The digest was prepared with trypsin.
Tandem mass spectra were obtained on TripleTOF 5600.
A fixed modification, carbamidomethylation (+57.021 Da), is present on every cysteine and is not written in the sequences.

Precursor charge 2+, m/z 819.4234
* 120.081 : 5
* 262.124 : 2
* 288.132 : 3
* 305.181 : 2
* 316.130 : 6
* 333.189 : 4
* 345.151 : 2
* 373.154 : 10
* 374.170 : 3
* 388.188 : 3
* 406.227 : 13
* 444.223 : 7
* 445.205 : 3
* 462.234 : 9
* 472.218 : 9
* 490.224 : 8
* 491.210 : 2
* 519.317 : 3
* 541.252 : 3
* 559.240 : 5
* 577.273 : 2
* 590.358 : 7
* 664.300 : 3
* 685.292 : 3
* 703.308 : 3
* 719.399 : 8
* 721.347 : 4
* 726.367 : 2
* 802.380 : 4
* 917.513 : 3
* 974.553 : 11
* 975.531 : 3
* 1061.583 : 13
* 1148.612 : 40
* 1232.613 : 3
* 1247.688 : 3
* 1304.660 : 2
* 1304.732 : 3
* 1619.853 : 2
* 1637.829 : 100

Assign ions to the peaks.
mz,ion
305.181,y(3) +SAK
406.227,y(4) +T
519.317,y(5) +I
590.358,y(6) +A
719.399,y(7) +E
917.513,y(9) +VV
974.553,y(10) +G
1061.583,y(11) +S
1148.612,y(12) +S
1247.688,y(13) +V
1304.732,y(14) +G
490.224,b(5)
577.273,b(6) +S
664.300,b(7) +S
1232.613,b(13)
316.130,b(3)-H2O
373.154,b(4)-H2O
472.218,b(5)-H2O
559.240,b(6)-H2O
703.308,b(8)-H2O
802.380,b(9)-H2O
462.234,a(5)
120.081,immonium F

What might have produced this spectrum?
Q[Deamidated]GFGVSSGVVEAITSAK, very high

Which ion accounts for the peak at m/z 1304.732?
The ion at m/z 1304.732 is y(14), corresponding to the last 14 residues (GVSSGVVEAITSAK), charge 1+.